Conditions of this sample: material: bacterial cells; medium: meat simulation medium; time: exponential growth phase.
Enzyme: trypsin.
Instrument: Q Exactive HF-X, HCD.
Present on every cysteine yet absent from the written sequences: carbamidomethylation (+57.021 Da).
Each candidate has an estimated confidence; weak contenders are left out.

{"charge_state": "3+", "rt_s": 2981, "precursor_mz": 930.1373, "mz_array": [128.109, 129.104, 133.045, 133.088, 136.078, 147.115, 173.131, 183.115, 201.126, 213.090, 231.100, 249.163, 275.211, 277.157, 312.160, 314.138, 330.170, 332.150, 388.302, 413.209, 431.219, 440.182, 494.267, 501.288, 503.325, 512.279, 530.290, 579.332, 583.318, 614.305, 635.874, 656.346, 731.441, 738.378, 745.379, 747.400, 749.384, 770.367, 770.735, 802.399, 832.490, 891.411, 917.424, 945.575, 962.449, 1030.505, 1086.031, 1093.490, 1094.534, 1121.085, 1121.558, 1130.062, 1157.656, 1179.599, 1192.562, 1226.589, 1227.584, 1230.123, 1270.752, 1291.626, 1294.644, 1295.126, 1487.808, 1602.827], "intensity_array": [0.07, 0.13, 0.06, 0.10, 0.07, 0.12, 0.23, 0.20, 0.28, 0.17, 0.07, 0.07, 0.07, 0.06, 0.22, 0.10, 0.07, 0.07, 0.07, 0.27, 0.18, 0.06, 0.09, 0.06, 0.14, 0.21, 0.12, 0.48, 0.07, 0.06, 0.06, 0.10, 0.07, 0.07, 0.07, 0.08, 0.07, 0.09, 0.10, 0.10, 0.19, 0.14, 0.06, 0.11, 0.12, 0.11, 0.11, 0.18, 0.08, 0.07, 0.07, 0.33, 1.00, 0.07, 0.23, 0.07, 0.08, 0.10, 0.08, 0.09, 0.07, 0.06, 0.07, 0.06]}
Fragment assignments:
147.115 → y1
275.211 → y2
388.302 → y3
503.325 → y4
731.441 → y6
832.490 → y7
945.575 → y8
1157.656 → y10
579.332 → y10²⁺
1270.752 → y11
635.874 → y11²⁺
1487.808 → y13
1602.827 → y14
1030.505 → y18²⁺
1094.534 → y19²⁺
1130.062 → y20²⁺
1179.599 → y21²⁺
1230.123 → y22²⁺
1294.644 → y23²⁺
201.126 → b2
330.170 → b3
431.219 → b4
530.290 → b5
129.104 → y1-H2O
1086.031 → y19-NH3²⁺
183.115 → b2-H2O
312.160 → b3-H2O
413.209 → b4-H2O
512.279 → b5-H2O
583.318 → b6-H2O
173.131 → a2
213.090 → int(PD)
231.100 → int(TE)
314.138 → int(TET-H2O)
332.150 → int(TET)
133.045 → C(cam) immonium
Candidate sequences:
1. VTETVAQNDVEDGCIPDITEVDIKK (prob. 0.99)
Modified residues: only the fixed ones; Calculated monoisotopic mass: 2787.3484 Da; Mass error: +14.9 ppm; Share of listed intensity explained: 70%; Bond coverage: 17 of 24; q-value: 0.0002; Source protein: Ethanolamine ammonia-lyase small subunit (eutC, A0AAW9JZT4); Taxon: Carnobacterium maltaromaticum; Measured neutral mass: 2787.390 Da